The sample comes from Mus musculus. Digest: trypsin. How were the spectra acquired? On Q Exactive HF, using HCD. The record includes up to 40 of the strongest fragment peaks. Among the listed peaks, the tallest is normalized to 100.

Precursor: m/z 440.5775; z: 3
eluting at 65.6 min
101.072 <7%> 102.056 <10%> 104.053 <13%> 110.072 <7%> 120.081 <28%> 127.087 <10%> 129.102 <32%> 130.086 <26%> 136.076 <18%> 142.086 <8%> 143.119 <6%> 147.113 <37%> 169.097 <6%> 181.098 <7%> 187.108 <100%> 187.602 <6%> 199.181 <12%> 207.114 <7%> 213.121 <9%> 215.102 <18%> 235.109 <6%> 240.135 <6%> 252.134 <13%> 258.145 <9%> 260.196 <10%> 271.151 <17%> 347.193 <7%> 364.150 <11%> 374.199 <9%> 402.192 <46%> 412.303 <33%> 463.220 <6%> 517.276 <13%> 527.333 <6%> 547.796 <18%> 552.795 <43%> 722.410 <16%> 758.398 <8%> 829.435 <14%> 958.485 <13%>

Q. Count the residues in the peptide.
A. 11 amino acid residues.

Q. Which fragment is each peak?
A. 147.113 = y1; 260.196 = y2; 722.410 = y6; 271.151 = b2; 402.192 = b3; 129.102 = y1-H2O; 130.086 = y1-NH3; 374.199 = a3; 364.150 = SFE internal; 463.220 = VSFE internal; 102.056 = immonium E; 104.053 = immonium M; 120.081 = immonium F

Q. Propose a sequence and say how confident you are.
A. RNMPVSFEVIK (0.99)

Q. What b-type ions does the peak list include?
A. b2 and b3.

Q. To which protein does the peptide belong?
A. Double-stranded RNA-binding protein Staufen homolog 2 (Stau2, Q8CJ67), residues 219 to 229.

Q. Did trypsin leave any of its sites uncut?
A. 1, after R1.

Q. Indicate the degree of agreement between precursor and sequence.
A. Theory gives m/z 440.5762; the error is then +3.0 ppm.